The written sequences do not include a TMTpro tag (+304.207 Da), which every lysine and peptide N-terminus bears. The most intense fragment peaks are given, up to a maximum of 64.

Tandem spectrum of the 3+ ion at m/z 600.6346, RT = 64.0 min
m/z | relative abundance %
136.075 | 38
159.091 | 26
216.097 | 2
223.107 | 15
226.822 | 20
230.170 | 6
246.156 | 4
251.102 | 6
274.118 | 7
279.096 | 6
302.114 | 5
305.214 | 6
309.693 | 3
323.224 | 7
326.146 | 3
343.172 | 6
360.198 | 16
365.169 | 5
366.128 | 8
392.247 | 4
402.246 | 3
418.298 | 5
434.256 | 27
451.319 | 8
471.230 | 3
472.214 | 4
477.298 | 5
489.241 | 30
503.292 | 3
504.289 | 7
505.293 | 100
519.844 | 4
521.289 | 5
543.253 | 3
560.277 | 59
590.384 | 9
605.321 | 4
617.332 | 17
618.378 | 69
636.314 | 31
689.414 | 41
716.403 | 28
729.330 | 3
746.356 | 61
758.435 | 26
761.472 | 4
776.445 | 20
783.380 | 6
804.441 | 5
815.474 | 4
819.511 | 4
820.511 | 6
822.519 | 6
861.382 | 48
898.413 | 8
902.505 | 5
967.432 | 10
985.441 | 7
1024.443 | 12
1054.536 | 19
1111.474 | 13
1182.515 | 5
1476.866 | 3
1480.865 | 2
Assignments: 136.075 Imm-Y | 159.091 Imm-W | 223.107 internal SY-CO | 246.156 y(2) | 251.102 internal SY | 274.118 internal DW-CO | 279.096 internal YD | 302.114 internal DW | 305.214 intact tag | 343.172 y(3)-NH3 | 360.198 y(3) | 365.169 y(6)-NH3++ | 366.128 internal SYD | 434.256 b(1) | 471.230 y(4)-H2O | 472.214 y(4)-NH3 | 477.298 a(2) | 489.241 y(4) | 505.293 b(2) | 543.253 y(5)-NH3 | 560.277 y(5) | 590.384 a(3) | 618.378 b(3) | 689.414 b(4) | 729.330 y(6)-NH3 | 746.356 y(6) | 758.435 b(5)-H2O | 776.445 b(5) | 861.382 y(7) | 1024.443 y(8) | 1054.536 b(7) | 1111.474 y(9) | 1182.515 y(10)
Suggested sequence: EAIASYDWAENAR
Estimated confidence: 0.99
Monoisotopic mass: 1798.8811 Da
Intensity explained: 75%
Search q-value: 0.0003
Stretches of unproven order: A12-R13
Probable co-eluting peptide: SEDFDSVVNTNLR, charge 3, m/z 600.64; its peaks: 402.246 y(3) | 503.292 y(4) | 521.289 b(2) | 617.332 y(5) | 636.314 b(3) | 716.403 y(6) | 783.380 b(4) | 815.474 y(7) | 898.413 b(5) | 902.505 y(8) | 985.441 b(6)

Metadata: Peptides were produced with trypsin as the protease. Mass spectrometer used: Orbitrap Fusion Lumos.